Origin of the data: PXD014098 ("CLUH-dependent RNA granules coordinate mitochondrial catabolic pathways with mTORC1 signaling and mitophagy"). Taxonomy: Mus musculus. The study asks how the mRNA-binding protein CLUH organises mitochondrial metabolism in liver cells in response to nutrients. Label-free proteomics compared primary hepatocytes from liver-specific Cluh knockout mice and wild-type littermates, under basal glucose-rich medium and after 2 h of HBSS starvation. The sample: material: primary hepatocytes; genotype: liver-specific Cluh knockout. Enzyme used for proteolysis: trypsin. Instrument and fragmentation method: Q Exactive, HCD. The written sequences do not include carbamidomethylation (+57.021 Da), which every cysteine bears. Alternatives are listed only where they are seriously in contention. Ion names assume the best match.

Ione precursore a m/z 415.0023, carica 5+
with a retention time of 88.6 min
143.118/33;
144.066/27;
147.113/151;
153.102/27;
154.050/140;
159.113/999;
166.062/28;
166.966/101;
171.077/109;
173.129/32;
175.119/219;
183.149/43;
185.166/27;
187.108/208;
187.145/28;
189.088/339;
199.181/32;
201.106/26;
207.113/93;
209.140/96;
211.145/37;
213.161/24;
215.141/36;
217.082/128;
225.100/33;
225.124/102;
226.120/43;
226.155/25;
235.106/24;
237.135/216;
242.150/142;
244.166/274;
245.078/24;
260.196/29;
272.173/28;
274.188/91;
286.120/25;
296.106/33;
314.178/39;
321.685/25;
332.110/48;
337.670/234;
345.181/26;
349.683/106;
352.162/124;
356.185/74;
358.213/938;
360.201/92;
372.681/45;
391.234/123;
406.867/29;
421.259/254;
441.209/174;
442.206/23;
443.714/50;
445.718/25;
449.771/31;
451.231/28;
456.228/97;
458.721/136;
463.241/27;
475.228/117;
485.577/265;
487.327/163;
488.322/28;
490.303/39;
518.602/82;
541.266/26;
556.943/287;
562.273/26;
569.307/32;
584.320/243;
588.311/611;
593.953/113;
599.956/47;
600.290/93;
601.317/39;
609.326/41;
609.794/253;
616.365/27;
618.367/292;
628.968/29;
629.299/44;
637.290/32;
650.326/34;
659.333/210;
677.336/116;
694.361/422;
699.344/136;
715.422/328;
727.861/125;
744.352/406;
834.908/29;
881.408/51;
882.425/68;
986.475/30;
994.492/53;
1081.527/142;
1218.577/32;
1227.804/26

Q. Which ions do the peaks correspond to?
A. y1 +R at 175.12; y2 +V at 274.19; y3 +F at 421.26; y4 +Y at 584.32; y5 +C at 744.35; y5 2+ at 372.68; y6 +H at 881.41; y6 2+ at 441.21; y7 +L at 994.49; y8 +S at 1081.53; y8 2+ at 541.27; y9 +H at 1218.58; y9 2+ at 609.79; y9 3+ at 406.87; y10 2+ +V at 659.33; y11 2+ +H at 727.86; y11 3+ at 485.58; y12 3+ +V at 518.60; y13 2+ +D at 834.91; y13 3+ at 556.94; y14 3+ +E at 599.96; y15 3+ +S at 628.97; b2 +SV at 187.11; y10-H2O 2+ at 650.33; a2 at 159.11; int SED at 332.11; int DVH at 352.16; int DVHV at 451.23; y14 3+ isotope at 600.29; y15 3+ isotope at 629.30

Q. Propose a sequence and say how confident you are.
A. SVSEDVHVHSLHCYFVR [99%]

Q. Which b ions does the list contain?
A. b2.

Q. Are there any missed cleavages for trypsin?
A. None.

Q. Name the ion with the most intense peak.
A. The peak at m/z 159.113 is assigned to a2, which represents the first 2 residues (SV), charge 1+, minus CO.